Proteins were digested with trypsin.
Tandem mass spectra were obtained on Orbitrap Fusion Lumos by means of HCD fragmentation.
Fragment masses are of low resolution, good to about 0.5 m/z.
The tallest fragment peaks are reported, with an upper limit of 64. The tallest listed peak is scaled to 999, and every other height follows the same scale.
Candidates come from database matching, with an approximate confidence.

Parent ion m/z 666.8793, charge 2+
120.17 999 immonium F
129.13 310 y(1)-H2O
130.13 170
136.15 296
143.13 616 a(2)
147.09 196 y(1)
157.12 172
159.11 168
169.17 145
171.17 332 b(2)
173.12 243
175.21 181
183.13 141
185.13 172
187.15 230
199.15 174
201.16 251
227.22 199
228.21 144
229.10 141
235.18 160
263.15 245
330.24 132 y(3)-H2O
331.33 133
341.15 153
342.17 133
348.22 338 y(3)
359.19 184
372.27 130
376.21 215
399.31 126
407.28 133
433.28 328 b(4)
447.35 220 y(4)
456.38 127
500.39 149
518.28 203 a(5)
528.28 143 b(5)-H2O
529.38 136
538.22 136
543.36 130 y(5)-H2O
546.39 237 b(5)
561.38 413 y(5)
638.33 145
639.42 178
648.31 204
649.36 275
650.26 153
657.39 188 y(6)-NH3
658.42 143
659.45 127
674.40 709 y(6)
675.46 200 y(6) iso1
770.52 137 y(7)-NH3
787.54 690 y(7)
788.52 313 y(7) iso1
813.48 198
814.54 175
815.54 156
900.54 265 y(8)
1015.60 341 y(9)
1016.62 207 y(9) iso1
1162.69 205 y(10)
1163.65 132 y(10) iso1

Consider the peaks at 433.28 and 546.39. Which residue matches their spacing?
The difference is 113.11, which corresponds to leucine or isoleucine (L/I), residue mass 113.08.

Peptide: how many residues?
12 amino acid residues.

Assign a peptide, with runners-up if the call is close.
GIFDIILNVNSK
Conf.: almost certain